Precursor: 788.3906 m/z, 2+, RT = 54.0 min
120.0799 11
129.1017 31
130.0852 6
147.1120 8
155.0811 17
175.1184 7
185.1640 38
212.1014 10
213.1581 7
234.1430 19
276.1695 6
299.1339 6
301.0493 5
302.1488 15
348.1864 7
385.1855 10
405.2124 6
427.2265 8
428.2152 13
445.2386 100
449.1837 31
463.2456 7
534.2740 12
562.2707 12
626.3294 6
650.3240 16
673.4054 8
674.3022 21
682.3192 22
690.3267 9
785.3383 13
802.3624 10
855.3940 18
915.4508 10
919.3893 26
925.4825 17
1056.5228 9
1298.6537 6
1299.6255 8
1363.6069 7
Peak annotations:
- y1 +K, 147.1120
- y2 +S, 234.1430
- y3 +N, 348.1864
- y4 +P, 445.2386
- y7 +GGD, 674.3022
- y8 +Q, 802.3624
- y9 +I, 915.4508
- y13, 1363.6069
- y13^2, 682.3192
- b2 +VI, 213.1581
- y1-H2O, 129.1017
- y1-NH3, 130.0852
- y4-H2O, 427.2265
- y4-NH3, 428.2152
- y8-NH3, 785.3383
- y13-CH4SO, 1299.6255
- a2, 185.1640
- int PG, 155.0811
- int PN, 212.1014
- int PNS, 299.1339
- int PGF, 302.1488
- int PGFM(+15.99), 449.1837
- int PGFM(+15.99)IQ, 690.3267
- immonium F, 120.0799
Ranked matches:
#1 VIPGFM(+15.99)IQGGDPNSK: very strong, 99%
Modifications: oxidation on M6 | Theoretical neutral mass: 1574.7763 Da | Precursor error: -6.1 ppm | Matched intensity: 71% | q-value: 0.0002 | Protein match: Peptidyl-prolyl cis-trans isomerase (ppiB, A0A0K2GAE0) | Protein positions: 57-71 | Protein's organism: Nitrospira moscoviensis

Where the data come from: The origin of the sample is Nitrospira moscoviensis. Sample details: run type: fraction series; strain: M-1; genome: NZ_CP011801.1; material: cells; medium: NOB mineral salts medium with nitrite; setting: membrane bioreactor, steady state; extract: soluble protein fraction, high pH reversed-phase fractionated; fraction: high pH fraction 7. The enzyme used for digestion was trypsin. Spectrometer: Q Exactive.